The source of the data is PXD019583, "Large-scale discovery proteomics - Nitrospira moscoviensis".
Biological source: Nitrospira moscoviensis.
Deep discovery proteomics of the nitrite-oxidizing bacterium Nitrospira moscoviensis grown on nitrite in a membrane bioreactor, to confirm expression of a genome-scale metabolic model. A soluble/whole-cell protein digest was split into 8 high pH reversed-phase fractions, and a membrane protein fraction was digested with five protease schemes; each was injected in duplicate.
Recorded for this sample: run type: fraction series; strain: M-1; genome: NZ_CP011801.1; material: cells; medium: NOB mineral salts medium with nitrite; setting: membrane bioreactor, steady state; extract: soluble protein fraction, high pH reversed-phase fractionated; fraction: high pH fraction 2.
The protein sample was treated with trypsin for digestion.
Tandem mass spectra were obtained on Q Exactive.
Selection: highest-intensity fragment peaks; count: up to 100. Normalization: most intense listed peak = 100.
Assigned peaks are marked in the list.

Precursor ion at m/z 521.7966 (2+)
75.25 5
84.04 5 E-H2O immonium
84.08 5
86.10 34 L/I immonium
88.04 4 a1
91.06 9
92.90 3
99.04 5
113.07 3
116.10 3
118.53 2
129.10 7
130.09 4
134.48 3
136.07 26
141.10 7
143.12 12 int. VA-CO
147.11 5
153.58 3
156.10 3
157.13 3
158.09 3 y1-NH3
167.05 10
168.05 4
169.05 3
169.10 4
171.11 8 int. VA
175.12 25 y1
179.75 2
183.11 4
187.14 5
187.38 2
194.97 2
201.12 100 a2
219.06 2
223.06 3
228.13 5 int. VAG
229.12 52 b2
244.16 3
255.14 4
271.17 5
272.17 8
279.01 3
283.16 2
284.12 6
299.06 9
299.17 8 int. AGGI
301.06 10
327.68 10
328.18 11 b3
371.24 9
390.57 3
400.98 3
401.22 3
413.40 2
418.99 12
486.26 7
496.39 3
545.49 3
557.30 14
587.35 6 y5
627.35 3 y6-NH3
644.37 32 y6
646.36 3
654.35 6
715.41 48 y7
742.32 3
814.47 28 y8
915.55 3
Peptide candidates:
1. DIVAGGIIER, 0.99
Modified residues: none
Theoretical neutral mass: 1041.5819 Da
Mass error: -3.1 ppm
Measured neutral mass: 1041.579 Da
Order not shown by the fragments: D1-I2, G6-E9